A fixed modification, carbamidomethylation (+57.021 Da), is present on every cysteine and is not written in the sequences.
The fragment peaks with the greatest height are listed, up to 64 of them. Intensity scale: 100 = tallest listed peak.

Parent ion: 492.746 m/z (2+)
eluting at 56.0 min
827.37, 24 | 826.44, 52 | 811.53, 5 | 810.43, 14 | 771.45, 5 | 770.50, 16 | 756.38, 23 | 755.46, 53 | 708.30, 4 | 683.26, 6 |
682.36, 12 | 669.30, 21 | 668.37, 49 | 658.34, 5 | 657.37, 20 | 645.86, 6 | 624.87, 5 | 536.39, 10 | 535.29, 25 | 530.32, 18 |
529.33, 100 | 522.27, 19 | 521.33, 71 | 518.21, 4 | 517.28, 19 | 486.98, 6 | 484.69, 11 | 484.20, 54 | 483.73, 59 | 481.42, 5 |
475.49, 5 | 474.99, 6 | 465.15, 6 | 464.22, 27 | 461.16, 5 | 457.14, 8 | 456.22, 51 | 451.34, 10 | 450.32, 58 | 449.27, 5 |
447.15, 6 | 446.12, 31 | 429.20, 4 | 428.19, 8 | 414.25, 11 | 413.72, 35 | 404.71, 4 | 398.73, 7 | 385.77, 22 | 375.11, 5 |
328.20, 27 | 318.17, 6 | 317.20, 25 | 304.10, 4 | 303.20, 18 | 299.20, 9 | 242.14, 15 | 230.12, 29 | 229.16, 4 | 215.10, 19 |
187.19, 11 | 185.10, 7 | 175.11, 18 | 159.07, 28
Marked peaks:
m/z 175.11: y1
m/z 303.20: y2
m/z 450.32: y3
m/z 521.33: y4
m/z 668.37: y5
m/z 755.46: y6
m/z 826.44: y7
m/z 413.72: y7^2
m/z 449.27: y8^2
m/z 159.07: b2
m/z 230.12: b3
m/z 317.20: b4
m/z 464.22: b5
m/z 535.29: b6
m/z 682.36: b7
m/z 810.43: b8
m/z 299.20: b4-H2O
m/z 517.28: b6-H2O
m/z 483.73: prec-H2O^2
m/z 451.34: y3+i
m/z 465.15: b5+i
m/z 518.21: b6-H2O+i
m/z 522.27: y4+i
m/z 536.39: b6+i
m/z 669.30: y5+i
m/z 683.26: b7+i
m/z 756.38: y6+i
m/z 811.53: b8+i
m/z 827.37: y7+i
Proposed peptide: SAASFAFQR
Estimated confidence: 99%
Mods: none
Formula: C44H65N13O13
Monoisotopic mass: 983.4825 Da
Matched intensity: 58%
From protein: Vesicle-fusing ATPase (AB1Y20_018305, A0AB34JP80)
Taxon: Prymnesium parvum
Order not fixed by the main ion series: none

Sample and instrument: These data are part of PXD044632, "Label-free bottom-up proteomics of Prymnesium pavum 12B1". Sample origin: Prymnesium parvum. Sample details: strain: 12B1; material: lyophilized cell pellet; extract: tryptic peptides (urea/SDS lysate). Protease: trypsin. MS/MS on Orbitrap Fusion, fragmentation by CID. Low-resolution MS/MS; allow 0.5 m/z on fragment masses.